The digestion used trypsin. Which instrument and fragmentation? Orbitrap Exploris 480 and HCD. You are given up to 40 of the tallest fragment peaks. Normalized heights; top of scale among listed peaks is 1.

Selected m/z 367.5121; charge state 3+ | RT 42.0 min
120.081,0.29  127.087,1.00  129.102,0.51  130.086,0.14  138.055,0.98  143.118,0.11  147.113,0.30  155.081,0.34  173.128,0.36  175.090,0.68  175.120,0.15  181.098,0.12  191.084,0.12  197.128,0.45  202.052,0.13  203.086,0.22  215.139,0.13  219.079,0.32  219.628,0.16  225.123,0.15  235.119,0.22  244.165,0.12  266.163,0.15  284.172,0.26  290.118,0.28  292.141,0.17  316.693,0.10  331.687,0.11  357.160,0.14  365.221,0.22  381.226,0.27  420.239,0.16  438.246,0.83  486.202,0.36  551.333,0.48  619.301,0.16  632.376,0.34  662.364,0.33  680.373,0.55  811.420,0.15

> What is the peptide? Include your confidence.
AM(ox)AMELGPHK
P(correct): 98%

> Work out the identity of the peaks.
y1-H2O at 129.102 | y1-NH3 at 130.086 | y1 at 147.113 | b2-CH4SO at 155.081 | a2 at 191.084 | b2 at 219.079 | y4++ at 219.628 | y2-H2O at 266.163 | y2 at 284.172 | b3 at 290.118 | internal GPH at 292.141 | y6-H2O++ at 331.687 | b4-CH4SO at 357.160 | y3 at 381.226 | y4-H2O at 420.239 | y4 at 438.246 | b5-CH4SO at 486.202 | y5 at 551.333 | y6-H2O at 662.364 | y6 at 680.373 | y7 at 811.420

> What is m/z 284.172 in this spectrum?
m/z 284.172 is identified as y2, representing the last 2 residues (HK), charge 1+.

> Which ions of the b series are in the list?
b2 and b3.

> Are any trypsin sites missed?
No missed sites.

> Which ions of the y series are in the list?
y1, y2, y3, y4, y5, y6 and y7.